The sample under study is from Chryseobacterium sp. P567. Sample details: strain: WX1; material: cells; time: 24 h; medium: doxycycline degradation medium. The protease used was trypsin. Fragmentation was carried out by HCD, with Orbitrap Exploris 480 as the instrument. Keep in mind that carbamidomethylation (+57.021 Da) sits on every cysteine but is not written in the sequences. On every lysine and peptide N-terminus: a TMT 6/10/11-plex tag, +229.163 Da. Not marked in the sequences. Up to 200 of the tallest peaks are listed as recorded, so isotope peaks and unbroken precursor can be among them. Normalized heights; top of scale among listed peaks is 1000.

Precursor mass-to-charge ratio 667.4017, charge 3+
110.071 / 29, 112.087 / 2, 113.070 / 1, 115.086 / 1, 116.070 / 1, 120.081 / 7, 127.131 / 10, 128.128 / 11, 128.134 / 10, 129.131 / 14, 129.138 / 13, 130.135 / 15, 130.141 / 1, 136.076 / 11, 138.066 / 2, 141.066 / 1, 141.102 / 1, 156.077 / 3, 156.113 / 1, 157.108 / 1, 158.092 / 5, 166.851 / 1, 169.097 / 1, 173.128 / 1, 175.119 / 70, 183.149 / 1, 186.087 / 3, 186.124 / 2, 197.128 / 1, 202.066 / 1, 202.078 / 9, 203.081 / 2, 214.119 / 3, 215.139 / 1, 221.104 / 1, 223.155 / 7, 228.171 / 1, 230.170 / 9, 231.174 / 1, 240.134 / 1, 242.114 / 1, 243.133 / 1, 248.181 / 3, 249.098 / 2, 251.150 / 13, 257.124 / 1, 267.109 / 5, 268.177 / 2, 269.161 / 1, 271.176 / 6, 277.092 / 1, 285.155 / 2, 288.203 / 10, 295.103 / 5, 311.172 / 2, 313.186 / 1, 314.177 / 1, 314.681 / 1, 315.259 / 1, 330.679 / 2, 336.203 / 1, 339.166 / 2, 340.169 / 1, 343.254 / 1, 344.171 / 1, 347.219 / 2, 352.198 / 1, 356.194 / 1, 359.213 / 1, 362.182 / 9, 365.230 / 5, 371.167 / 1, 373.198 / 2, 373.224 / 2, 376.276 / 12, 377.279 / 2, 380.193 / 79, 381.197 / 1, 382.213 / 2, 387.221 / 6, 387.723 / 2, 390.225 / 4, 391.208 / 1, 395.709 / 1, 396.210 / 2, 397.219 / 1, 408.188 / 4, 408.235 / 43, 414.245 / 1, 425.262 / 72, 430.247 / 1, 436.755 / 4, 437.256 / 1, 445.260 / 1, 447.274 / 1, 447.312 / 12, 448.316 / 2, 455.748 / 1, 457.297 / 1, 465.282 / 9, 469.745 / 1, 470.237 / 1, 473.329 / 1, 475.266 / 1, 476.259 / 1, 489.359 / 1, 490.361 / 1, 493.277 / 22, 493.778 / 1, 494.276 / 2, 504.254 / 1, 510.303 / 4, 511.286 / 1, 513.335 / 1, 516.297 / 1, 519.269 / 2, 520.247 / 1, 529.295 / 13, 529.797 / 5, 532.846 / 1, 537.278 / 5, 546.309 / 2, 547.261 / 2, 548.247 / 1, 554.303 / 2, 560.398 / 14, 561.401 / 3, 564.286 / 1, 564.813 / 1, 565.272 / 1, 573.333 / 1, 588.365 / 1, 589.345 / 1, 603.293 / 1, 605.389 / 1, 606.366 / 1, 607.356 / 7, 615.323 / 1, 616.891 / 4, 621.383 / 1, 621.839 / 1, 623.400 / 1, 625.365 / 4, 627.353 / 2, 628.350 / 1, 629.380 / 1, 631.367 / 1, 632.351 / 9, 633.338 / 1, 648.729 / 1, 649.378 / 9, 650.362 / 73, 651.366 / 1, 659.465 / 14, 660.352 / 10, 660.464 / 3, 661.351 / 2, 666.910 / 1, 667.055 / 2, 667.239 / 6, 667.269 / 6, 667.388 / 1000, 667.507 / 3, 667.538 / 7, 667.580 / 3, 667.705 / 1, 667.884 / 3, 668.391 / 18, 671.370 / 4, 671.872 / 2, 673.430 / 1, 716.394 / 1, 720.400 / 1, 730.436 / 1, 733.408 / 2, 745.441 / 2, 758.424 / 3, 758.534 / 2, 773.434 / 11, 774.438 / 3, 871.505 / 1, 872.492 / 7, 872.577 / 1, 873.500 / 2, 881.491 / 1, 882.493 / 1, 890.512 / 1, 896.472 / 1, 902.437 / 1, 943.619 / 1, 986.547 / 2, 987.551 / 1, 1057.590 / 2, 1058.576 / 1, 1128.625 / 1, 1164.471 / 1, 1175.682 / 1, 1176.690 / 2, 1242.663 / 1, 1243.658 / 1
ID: STQNIVNAANVVIAK (0.90)
Modifications: only the fixed ones
Molecular formula: C82[13C]8H156N22[15N]2O26
Matched intensity: 9%
Backbone bonds with an ion: 11 of 14
Observed mass: 1999.183 Da
Residues the ladder does not order: S1-Q3, V6-N7
Fragment assignments: y1 +K = 376.28, y2 +A = 447.31, y3 +I = 560.40, y4 +V = 659.47, y5 +V = 758.53, y6 +N = 872.58, y7 +A = 943.62, b3 +STQ = 546.31, b4 +N = 660.35, b5 +I = 773.43, b7 +VN = 986.55, b8 +A = 1057.59, b9 +A = 1128.63, b10 +N = 1242.66, a5 = 745.44, tag ion = 230.17, reporter = 127.13, reporter = 128.13, reporter = 128.13, reporter = 129.13, reporter = 129.14, reporter = 130.14, reporter = 130.14, tag ion+i = 231.17, y1+i = 377.28, y2+i = 448.32, y3+i = 561.40, y4+i = 660.46, b4+i = 661.35, b5+i = 774.44, b7+i = 987.55, b10+i = 1243.66